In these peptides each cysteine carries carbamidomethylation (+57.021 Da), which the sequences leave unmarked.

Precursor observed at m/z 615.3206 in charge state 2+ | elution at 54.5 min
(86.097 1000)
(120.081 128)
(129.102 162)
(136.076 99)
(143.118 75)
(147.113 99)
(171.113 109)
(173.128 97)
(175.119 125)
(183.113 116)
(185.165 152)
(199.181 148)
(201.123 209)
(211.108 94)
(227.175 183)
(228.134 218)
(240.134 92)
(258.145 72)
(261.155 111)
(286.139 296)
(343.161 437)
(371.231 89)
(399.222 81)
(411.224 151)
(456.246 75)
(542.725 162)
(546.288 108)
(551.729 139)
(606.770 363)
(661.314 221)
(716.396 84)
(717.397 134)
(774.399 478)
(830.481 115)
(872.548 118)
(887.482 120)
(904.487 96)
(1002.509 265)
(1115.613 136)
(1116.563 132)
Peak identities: [(175.12, "y1"), (546.29, "y4"), (661.31, "y5"), (774.40, "y6"), (887.48, "y7"), (1002.51, "y8"), (228.13, "b2"), (343.16, "b3"), (456.25, "b4"), (211.11, "b2-NH3"), (199.18, "IL-CO internal"), (227.18, "IL internal"), (86.10, "imm. L/I")]
Rank 1: LNDILDEIER
Est. probability: 99%
Modified residues: none
Calculated mass: 1228.6299 Da
Precursor error: -2.7 ppm
Backbone bonds with an ion: 6 of 9
Protein match: Laminin subunit gamma-1 (PSYICH_LOCUS1094, A0A9P0G280)
Observed mass: 1228.627 Da

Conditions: Species sampled: Psylliodes chrysocephalus. Experimental condition: material: whole body, adult females (pool of 4). Digestion protease: trypsin. Instrument and fragmentation method: Q Exactive, HCD.